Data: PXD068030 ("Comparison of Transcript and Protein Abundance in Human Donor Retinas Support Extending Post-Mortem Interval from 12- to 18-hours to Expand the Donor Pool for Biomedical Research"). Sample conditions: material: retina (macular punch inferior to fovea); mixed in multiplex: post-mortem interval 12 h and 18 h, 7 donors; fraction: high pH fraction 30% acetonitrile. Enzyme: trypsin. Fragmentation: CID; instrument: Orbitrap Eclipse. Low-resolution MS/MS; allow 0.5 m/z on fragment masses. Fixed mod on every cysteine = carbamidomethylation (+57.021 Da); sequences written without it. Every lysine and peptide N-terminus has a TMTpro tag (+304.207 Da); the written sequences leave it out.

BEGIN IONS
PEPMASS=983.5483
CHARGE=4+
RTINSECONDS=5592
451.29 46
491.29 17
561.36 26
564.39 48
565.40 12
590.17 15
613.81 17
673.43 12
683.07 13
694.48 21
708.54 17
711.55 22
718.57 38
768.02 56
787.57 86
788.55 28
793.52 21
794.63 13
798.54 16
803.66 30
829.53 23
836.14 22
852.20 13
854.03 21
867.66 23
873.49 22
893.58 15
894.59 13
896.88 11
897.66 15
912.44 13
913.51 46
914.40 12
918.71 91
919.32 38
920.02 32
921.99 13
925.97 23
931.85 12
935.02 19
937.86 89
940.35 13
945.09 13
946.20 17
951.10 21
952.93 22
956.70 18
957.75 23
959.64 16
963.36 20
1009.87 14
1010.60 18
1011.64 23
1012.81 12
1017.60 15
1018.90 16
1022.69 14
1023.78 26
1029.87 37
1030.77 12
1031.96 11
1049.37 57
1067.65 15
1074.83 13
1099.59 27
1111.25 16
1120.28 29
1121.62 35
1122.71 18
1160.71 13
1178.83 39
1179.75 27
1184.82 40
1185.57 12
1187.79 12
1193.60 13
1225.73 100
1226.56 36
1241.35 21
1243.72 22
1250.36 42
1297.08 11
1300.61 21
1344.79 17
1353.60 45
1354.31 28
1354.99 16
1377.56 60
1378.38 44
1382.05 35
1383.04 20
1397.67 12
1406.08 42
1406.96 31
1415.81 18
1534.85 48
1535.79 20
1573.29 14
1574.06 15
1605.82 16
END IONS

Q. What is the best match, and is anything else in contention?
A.
1. YIIVTQVGPGPQILDDPCAHLLGPDGLPKPAA, probability 99%

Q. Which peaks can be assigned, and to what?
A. y_4-NH3 (673.43) | b_3 (694.48) | y_5 (787.57) | y_5 isotope (788.55) | b_4 (793.52) | b_4 isotope (794.63) | y_24+++ (918.71) | y_25+++ (937.86) | y_7 (957.75) | y_16++ (959.64) | b_6 (1022.69) | y_18++ (1074.83) | b_7 (1121.62) | b_7 isotope (1122.71) | b_8-H2O (1160.71) | b_8 (1178.83) | b_8 isotope (1179.75) | y_20++ (1187.79) | b_29+++ (1225.73) | b_21++ (1297.08) | b_22++ (1353.60) | y_24++ (1377.56) | b_23++ (1382.05) | y_25++ (1406.08)

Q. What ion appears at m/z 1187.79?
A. Identity of m/z 1187.79: y_20++ - the last 20 residues (ILDDPCAHLLGPDGLPKPAA), charge 2+.

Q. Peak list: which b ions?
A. b3, b4, b6, b7, b8, b21, b22, b23 and b29.

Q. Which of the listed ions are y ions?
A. y5, y7, y16, y18, y20, y24 and y25.

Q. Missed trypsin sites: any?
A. Missed cleavages: none.